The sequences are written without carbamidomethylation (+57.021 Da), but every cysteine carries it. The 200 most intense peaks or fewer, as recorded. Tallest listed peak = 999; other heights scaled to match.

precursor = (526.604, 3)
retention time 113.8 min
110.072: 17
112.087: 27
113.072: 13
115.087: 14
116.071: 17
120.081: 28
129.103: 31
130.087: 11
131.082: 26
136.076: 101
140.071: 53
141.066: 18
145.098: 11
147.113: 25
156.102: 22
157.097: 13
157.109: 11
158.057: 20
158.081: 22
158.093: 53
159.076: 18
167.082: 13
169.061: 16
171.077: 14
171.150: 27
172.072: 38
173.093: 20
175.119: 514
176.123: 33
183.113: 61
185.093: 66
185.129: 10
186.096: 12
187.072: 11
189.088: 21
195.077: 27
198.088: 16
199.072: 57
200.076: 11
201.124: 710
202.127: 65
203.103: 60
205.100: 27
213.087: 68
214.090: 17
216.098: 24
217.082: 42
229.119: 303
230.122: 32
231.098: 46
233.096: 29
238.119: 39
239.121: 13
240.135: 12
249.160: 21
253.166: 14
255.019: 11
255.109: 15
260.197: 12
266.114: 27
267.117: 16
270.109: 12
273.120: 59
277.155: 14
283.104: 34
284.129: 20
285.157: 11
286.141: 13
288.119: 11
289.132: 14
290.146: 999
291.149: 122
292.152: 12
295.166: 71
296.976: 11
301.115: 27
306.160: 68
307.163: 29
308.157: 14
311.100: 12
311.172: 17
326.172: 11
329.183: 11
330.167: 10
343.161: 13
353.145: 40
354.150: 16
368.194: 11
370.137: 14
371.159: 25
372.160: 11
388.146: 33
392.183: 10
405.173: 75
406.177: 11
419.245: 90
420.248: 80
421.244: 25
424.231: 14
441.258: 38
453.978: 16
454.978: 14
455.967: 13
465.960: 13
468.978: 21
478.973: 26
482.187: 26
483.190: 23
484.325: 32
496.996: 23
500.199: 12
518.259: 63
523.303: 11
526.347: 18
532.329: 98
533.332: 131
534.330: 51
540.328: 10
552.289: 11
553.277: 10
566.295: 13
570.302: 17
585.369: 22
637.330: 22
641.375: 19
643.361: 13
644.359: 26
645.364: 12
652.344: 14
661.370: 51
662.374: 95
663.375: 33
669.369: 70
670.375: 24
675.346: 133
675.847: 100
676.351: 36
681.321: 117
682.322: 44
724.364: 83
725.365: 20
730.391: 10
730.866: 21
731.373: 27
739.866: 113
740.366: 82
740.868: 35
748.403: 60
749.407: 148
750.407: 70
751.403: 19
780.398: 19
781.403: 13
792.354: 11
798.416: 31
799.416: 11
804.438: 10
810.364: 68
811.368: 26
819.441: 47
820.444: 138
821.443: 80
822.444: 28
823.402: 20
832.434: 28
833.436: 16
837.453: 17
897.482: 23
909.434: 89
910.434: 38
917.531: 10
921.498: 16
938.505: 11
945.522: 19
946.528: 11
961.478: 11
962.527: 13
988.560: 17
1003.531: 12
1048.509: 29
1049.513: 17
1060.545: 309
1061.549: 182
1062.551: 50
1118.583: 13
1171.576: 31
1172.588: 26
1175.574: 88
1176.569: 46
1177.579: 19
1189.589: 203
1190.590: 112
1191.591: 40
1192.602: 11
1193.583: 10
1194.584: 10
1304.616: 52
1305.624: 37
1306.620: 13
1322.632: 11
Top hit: VEGNLRVEYLDDR 99%
PTMs: none; Elemental formula: C67H108N20O24; Monoisotopic mass: 1576.7845 Da; Intensity explained: 54%; Protein match: Cellular tumor antigen p53 (TP53, P04637); Protein positions: 197-209; Species: Homo sapiens; Measured neutral mass: 1576.790 Da
Interpreted peaks:
- y1 +R, 175.12
- y2 +D, 290.15
- y3 +D, 405.17
- y4 +L, 518.26
- y5 +Y, 681.32
- y6 +E, 810.36
- y7 +V, 909.43
- y11++, 675.35
- y12++ +E, 739.87
- b2 +VE, 229.12
- b3 +G, 286.14
- b6 +NLR, 669.37
- b8 +VE, 897.48
- b9 +Y, 1060.55
- y1-H2O, 157.11
- y1-NH3, 158.09
- y2-NH3, 273.12
- y3-NH3, 388.15
- y6-H2O, 792.35
- y8-NH3, 1048.51
- y12-H2O++, 730.87
- b6-NH3, 652.34
- a2, 201.12
- a6, 641.38
- internal-EG-CO, 159.08
- internal-EG-H2O, 169.06
- internal-GN, 172.07
- internal-EG, 187.07
- internal-YL-CO, 249.16
- internal-YL, 277.16
- internal-EGN-H2O, 283.10
- internal-GNL, 285.16
- internal-EGN, 301.12
- internal-VEY, 392.18
- internal-GNLR, 441.26
- imm. R-NH3, 112.09
- imm. Y, 136.08
- y1 isotope, 176.12
- a2 isotope, 202.13
- b2 isotope, 230.12
- y2 isotope, 291.15
- y2 2nd isotope, 292.15
- y3 isotope, 406.18
- b6 isotope, 670.38
- y11++ isotope, 675.85
- y11++ 2nd isotope, 676.35
- y5 isotope, 682.32
- y12-H2O++ isotope, 731.37
- y12++ isotope, 740.37
- y12++ 2nd isotope, 740.87
- y6 isotope, 811.37
- y7 isotope, 910.43
- y8-NH3 isotope, 1049.51
- b9 isotope, 1061.55
- b9 2nd isotope, 1062.55
Likely co-fragmented peptide: ETASELLMR, charge 2, m/z 525.27; its peaks: b2 231.10, y2 306.16, y3 419.25, y4 532.33, y5 661.37, y6 748.40, y7 819.44

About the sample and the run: Sample origin: Homo sapiens. Digestion was done with trypsin. Fragmentation mode: HCD.